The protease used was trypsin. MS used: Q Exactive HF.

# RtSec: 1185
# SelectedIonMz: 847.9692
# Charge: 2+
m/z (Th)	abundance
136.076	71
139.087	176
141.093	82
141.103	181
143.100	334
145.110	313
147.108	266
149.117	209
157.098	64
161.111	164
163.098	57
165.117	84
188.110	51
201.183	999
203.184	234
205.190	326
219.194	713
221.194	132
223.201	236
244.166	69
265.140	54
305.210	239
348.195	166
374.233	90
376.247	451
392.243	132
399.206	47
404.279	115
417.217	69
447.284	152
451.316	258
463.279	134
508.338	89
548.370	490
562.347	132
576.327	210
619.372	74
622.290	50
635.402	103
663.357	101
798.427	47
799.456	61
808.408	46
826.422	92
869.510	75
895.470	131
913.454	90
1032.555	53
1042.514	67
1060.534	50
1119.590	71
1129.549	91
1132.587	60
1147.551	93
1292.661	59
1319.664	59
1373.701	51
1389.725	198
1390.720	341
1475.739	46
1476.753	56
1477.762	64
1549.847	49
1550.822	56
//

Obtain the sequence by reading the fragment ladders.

The neutral mass of the precursor (m/z 847.9692, 2+) is 1693.924 Da.

Take water plus a proton (19.018) as the start and read the y series from the C-terminus:
y1 451.316: +432.298 = K(+304.21)
y2 548.370: +97.054 = P
y3 635.402: +87.032 = S
y5 869.510: +234.108 = tentatively A + Y, or F + S, or H + P, order unknown
y6 1032.555: +163.045 = Y
y7 1119.590: +87.035 = S
y9 1319.664: +200.074 = tentatively A + E, or C + P, order unknown
Interval from the last y ion to the full peptide (MH+): 375.27 = A with the terminal +304.21

With a proton (1.007) as the starting point, the b ladder from the N-terminus reads:
b1 376.247: +375.240 = A with the terminal +304.21
b2 447.284: +71.037 = A
b3 576.327: +129.043 = E
b4 663.357: +87.030 = S
b5 826.422: +163.065 = Y
b6 913.454: +87.032 = S
b7 1060.534: +147.080 = F
b8 1147.551: +87.017 = S
From: last b ion; to: whole peptide (MH+ - H2O); difference: 529.37 = tentatively K(+304.21) + P, order unknown

Spectrum assigned to (itraq8)-AAESYSFSPK(itraq8) (calc. 1693.914 Da).

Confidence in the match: high, 90%
Fragment annotation:
136.076 immonium Y
305.210 intact tag
376.247 b1
447.284 b2
451.316 y1
548.370 y2
576.327 b3
635.402 y3
663.357 b4
798.427 a5
808.408 b5-H2O
826.422 b5
869.510 y5
913.454 b6
1032.555 y6
1042.514 b7-H2O
1060.534 b7
1119.590 y7
1129.549 b8-H2O
1147.551 b8
1319.664 y9
Probable co-eluting peptide: (itraq8)-SAVGFEYQGK(itraq8) [z=2] - b2 463.279, y2 508.338, b3 562.347, b4 619.372, y4 799.456, y7 1132.587